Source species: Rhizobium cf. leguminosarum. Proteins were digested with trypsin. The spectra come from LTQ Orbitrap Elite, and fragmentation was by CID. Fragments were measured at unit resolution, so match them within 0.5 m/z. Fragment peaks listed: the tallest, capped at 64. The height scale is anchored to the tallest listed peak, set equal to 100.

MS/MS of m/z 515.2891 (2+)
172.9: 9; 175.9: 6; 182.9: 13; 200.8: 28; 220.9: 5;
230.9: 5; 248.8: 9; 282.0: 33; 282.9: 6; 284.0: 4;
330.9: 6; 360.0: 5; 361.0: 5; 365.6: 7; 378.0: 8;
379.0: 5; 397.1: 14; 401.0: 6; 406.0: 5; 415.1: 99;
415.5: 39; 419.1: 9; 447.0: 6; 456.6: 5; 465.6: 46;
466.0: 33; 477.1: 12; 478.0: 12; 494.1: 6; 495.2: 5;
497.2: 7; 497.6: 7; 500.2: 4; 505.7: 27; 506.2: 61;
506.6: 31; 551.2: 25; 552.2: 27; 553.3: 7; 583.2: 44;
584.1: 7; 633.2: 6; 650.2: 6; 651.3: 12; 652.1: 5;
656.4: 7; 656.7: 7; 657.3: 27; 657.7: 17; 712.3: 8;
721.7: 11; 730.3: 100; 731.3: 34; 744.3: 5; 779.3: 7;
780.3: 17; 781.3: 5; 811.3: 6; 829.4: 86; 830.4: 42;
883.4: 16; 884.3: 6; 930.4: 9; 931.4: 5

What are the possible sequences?
  VTVFADLHK [99%]

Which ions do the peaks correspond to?
  172.9 a2
  182.9 b2-H2O
  365.6 y6++
  397.1 y3
  415.1 y7++
  447.0 b4
  465.6 y8++
  494.1 y4-H2O
  500.2 b5-H2O
  506.2 precursor-H2O++
  583.2 y5
  584.1 y5 iso1
  633.2 b6
  712.3 y6-H2O
  730.3 y6
  731.3 y6 iso1
  811.3 y7-H2O
  829.4 y7
  830.4 y7 iso1
  883.4 b8
  884.3 b8 iso1
  930.4 y8
  931.4 y8 iso1

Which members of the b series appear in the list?
b4, b6 and b8.

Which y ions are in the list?
y3, y5, y6, y7 and y8.

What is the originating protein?
Alpha-1,4 glucan phosphorylase (BA011_16695, A0A1B1CBP1, Rhizobium leguminosarum), residues 462 to 470 (not unique: other genes encoding it, 15).

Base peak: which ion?
m/z 730.3 is labelled y6, which refers to the last 6 residues (FADLHK), charge 1+.